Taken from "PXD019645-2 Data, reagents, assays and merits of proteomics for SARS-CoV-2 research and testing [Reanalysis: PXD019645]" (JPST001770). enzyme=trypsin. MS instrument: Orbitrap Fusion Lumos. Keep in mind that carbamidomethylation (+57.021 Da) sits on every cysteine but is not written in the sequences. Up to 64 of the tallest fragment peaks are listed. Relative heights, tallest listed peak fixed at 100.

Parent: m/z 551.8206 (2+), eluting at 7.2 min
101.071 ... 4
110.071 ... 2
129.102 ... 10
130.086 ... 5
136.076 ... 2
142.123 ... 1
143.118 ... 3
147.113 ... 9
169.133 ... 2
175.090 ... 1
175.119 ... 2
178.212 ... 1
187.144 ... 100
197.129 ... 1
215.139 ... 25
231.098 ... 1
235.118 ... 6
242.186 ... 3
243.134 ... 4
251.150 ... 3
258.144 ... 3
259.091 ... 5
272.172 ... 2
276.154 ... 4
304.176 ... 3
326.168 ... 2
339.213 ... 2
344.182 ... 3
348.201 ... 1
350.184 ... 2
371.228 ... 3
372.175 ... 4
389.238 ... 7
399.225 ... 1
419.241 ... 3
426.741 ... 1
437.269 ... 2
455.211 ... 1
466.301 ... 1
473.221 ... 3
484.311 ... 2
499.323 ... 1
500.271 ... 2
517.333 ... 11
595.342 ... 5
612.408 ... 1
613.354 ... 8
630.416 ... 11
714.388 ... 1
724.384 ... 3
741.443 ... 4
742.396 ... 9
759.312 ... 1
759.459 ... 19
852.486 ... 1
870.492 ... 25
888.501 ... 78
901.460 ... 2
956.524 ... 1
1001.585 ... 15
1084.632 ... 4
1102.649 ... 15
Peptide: TLEEIKLEK
Chance of being right: 0.99
Close rivals: none close
Calculated mass: 1101.6281 Da
Precursor error: -1.4 ppm
Bond coverage: 8 of 8
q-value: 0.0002
Neutral mass: 1101.627 Da
Order taken from the database: none
Fragment matches: {"187.144": "a2", "888.501": "y7", "870.492": "y7-H2O", "215.139": "b2", "759.459": "y6", "1001.585": "y8", "630.416": "y5", "517.333": "y4", "129.102": "y1-H2O", "147.113": "y1", "389.238": "y3", "259.091": "internal-EE", "130.086": "y1-NH3", "243.134": "internal-LE", "372.175": "internal-LEE", "276.154": "y2", "741.443": "y6-H2O", "242.186": "internal-IK", "344.182": "b3", "258.144": "y2-H2O", "473.221": "b4", "371.228": "y3-H2O", "484.311": "internal-EIKL", "500.271": "internal-EEIK", "326.168": "b3-H2O", "197.129": "b2-H2O", "499.323": "y4-H2O", "231.098": "internal-EE-CO", "956.524": "b8", "455.211": "b4-H2O", "612.408": "y5-H2O"}